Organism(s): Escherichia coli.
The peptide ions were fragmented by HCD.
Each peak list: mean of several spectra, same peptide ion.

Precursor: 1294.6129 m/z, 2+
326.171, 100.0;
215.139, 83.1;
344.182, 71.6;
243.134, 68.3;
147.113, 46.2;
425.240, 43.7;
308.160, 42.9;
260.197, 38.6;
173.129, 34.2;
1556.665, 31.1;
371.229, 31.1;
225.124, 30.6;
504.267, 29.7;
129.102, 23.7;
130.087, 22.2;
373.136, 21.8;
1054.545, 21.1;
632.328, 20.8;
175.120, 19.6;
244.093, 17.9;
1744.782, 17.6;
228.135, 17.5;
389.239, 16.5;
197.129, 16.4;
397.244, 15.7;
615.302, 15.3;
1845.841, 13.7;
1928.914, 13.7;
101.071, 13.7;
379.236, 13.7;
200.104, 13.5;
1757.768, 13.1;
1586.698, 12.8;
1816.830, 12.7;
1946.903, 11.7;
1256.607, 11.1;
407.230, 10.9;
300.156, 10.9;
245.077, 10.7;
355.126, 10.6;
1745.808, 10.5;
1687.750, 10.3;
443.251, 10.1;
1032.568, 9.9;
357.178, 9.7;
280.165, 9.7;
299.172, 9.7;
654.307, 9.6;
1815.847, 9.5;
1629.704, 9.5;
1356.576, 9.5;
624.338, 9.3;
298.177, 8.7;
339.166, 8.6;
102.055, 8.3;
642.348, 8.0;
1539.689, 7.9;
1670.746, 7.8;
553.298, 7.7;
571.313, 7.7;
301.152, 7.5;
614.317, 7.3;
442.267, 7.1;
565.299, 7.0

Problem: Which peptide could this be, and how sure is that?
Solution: ELTVQATTGTNSESDLSSIQDEIK + a sodium ion in place of a proton (+21.982 Da) (site open)
Conf.: 0.99
Alternatives: none

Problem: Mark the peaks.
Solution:
ion	m/z
b3-18	326.171
a2	215.139
b3	344.182
b2	243.134
y1	147.113
b4-18	425.240
y2	260.197
b15	1556.665
y3-18	371.229
b2-18	225.124
y4	504.267
y1-18	129.102
y1-17	130.087
internal QDE	373.136
y5	632.328
internal QD	244.093
y16	1744.782
internal VQ	228.135
y3	389.239
y5-17	615.302
y17	1845.841
imm Q	101.071
internal QA	200.104
y14	1586.698
y18	1946.903
y11	1256.607
internal DE	245.077
internal QDE-18	355.126
y16 13C	1745.808
y15	1687.750
b4	443.251
y9	1032.568
internal IQD	357.178
internal VQA	299.172
b6-18	624.338
a1	102.055
b6	642.348
y15-17	1670.746
b5-18	553.298
b5	571.313
internal QAT	301.152
y5-18	614.317
internal LTVQ	442.267

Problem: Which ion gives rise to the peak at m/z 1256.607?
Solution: Ion y11 is the peak at m/z 1256.607: the last 11 residues (SDLSSIQDEIK), charge 1+.

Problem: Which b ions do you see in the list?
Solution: b2, b3, b4, b5, b6 and b15.

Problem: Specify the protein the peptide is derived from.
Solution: Flagellin (fliC, P04949), residues 94 to 117.